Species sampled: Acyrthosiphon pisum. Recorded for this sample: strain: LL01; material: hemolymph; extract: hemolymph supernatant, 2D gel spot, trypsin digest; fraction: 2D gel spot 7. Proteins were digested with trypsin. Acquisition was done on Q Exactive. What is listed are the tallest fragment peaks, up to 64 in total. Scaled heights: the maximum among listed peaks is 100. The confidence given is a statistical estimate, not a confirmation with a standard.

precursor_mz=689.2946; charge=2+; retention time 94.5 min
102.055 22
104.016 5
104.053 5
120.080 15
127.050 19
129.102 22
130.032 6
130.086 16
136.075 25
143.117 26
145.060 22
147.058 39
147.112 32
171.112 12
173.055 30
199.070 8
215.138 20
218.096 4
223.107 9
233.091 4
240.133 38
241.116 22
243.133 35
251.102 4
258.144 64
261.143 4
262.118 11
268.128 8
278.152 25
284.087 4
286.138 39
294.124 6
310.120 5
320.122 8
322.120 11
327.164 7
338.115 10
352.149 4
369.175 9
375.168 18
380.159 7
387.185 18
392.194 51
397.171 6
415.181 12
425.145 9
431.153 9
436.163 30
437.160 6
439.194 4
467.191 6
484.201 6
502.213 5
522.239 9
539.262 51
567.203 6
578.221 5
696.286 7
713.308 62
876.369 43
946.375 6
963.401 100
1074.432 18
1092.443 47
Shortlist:
- N[Deamidated]GLESYC[Propionamide]FNMK, 99%
Molecular formula: C59H88N14O20S2 | Calculated monoisotopic mass: 1376.5741 Da | Precursor error: +0.4 ppm | Matched intensity: 82% | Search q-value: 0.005 | Order not fixed by the main ion series: N1-G2
Interpreted peaks:
102.055  imm E
104.053  imm M
120.080  imm F
129.102  y1-18
130.086  y1-17
136.075  imm Y
143.117  GL-28 internal
145.060  a2
147.112  y1
171.112  GL internal
173.055  b2
215.138  LE-28 internal
223.107  SY-28 internal
233.091  SY-18 internal
243.133  LE internal
251.102  SY internal
258.144  a3
262.118  FN internal
268.128  b3-18
278.152  y2
286.138  b3
294.124  C[Propionamide]F-28 internal
310.120  YC[Propionamide]-28 internal
322.120  C[Propionamide]F internal
338.115  YC[Propionamide] internal
375.168  y3-17
387.185  a4
392.194  y3
397.171  b4-18
415.181  b4
425.145  SYC[Propionamide] internal
436.163  C[Propionamide]FN internal
484.201  b5-18
502.213  b5
522.239  y4-17
539.262  y4
567.203  C[Propionamide]FNM internal
696.286  y5-17
713.308  y5
876.369  y6
946.375  y7-17
963.401  y7
1074.432  y8-18
1092.443  y8